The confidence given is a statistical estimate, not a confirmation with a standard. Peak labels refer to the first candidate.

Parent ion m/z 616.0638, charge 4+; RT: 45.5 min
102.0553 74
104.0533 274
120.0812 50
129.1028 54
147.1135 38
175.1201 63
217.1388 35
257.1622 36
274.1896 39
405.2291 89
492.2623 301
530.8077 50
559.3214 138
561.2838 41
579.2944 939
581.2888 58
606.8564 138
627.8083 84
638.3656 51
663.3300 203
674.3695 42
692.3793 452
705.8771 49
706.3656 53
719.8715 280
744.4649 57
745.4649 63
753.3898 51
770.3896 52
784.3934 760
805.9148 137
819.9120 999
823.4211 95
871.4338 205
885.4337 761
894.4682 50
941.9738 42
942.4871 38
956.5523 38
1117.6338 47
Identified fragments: {"E immonium": 102.0553, "M immonium": 104.0533, "y1": 175.1201, "y2-17": 257.1622, "y2": 274.1896, "y3": 405.2291, "y4": 492.2623, "y5-18": 561.2838, "y5": 579.2944, "b11^2+": 627.8083, "b6": 638.3656, "b12^2+": 663.3300, "y6-18": 674.3695, "y6": 692.3793, "b13^2+": 719.8715, "b7": 753.3898, "b14^2+": 784.3934, "b15^2+": 819.9120, "y7": 823.4211, "b16^2+": 885.4337, "b17^2+": 941.9738}
Match: RLGPVDDETRDALEAMLSSMVR
Confidence in the match: firm, 99%
Formula: C101H173N31O36S2
Mass error: +6.5 ppm
Intensity explained: 81%
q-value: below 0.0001
Protein match: Glutamyl-tRNA reductase (hemA, Q72C23)
Taxon: Nitratidesulfovibrio vulgaris
Stretches of unproven order: R1-D6, E8-D11

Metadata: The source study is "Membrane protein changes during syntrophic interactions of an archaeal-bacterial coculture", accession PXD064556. Species in the dataset: Nitratidesulfovibrio vulgaris str. Hildenborough and Methanococcus maripaludis S2. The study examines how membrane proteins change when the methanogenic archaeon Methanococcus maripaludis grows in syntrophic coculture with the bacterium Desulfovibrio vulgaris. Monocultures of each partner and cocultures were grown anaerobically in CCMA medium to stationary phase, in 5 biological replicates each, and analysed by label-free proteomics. Sample details: material: whole cells; medium: CCMA medium, anaerobic, 37 °C; time: stationary phase. Proteolysis: trypsin. Instrument: Orbitrap Exploris 480, HCD.